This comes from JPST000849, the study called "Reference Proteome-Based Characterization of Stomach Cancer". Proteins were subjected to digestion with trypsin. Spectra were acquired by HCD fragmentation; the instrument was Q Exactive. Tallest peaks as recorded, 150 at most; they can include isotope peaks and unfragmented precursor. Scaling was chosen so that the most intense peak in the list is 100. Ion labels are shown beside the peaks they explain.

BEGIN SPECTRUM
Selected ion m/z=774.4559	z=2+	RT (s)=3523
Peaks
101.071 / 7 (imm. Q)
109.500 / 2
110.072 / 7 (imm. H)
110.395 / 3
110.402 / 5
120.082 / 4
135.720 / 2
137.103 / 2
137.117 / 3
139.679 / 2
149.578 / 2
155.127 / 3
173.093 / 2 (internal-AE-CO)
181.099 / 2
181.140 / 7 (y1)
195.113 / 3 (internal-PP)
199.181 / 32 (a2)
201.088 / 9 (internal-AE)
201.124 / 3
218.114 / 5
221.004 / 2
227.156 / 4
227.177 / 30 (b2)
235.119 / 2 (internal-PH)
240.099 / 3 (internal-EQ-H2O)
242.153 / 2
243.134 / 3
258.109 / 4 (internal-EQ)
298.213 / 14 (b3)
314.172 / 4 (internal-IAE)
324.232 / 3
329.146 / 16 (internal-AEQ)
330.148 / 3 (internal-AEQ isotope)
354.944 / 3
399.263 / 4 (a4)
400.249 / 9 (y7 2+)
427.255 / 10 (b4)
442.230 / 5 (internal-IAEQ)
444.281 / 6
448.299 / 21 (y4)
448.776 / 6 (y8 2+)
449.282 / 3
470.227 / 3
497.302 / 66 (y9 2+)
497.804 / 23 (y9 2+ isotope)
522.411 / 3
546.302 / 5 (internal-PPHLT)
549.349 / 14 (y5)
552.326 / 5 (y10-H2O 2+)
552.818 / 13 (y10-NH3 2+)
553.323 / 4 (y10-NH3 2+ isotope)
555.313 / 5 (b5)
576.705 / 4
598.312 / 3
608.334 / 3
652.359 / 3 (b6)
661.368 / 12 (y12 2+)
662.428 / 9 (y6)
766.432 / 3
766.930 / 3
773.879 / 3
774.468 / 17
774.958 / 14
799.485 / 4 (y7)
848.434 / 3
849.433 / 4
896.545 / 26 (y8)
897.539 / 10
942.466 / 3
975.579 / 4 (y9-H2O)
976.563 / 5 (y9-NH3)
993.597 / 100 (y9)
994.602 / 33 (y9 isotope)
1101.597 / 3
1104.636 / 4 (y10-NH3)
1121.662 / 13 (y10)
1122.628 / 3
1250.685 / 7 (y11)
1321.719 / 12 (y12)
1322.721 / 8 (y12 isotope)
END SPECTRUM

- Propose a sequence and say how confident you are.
  * LIAEQPPHLTPGIR[+6.0201] - 99%

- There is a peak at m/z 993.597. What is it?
  Assignment for m/z 993.597: y9, i.e. the last 9 residues (PPHLTPGIR), charge 1+.

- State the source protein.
  Phosphoserine phosphatase (PSPH, P78330), residues 79 to 92.

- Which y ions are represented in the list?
  y1, y4, y5, y6, y7, y8, y9, y10, y11 and y12.

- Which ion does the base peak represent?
  m/z 993.597 is identified as y9, representing the last 9 residues (PPHLTPGIR), charge 1+.